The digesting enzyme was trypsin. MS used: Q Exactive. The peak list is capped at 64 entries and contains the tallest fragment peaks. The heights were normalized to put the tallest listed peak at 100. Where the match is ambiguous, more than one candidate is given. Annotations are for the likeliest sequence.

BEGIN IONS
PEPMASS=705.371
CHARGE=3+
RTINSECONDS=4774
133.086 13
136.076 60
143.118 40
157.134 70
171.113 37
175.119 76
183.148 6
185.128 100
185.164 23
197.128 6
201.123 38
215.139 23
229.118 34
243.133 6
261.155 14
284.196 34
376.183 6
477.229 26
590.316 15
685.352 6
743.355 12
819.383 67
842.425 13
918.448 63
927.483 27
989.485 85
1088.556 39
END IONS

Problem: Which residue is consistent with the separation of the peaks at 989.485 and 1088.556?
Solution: The spacing comes out at 99.071. That corresponds to valine (V), residue mass 99.068.

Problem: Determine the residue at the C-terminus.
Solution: Residue: lysine (K).

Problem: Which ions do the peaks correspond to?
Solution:
261.155	y2+ +NK
376.183	y3+ +D
477.229	y4+ +T
590.316	y5+ +L
819.383	y7+ +ND
918.448	y8+ +V
989.485	y9+ +A
1088.556	y10+ +V
185.128	b2+ +AL
284.196	b3+ +V
685.352	b8+
927.483	b10+ +LE
157.134	a2+
143.118	VA-CO internal
171.113	VA internal
197.128	LT-H2O internal
201.123	DL-CO internal
215.139	LT internal
229.118	DL internal
243.133	LE internal

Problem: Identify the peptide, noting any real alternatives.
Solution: ALVASGADLEVVAVNDLTDNK (confidence 99%)

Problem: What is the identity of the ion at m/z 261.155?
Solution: m/z 261.155 is labelled y2+, which refers to the last 2 residues (NK), charge 1+.

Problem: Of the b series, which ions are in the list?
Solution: b2, b3, b8 and b10.

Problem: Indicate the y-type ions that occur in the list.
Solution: y2, y3, y4, y5, y7, y8, y9 and y10.

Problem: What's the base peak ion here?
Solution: m/z 185.128 is assigned as b2+, that is, the first 2 residues (AL), charge 1+.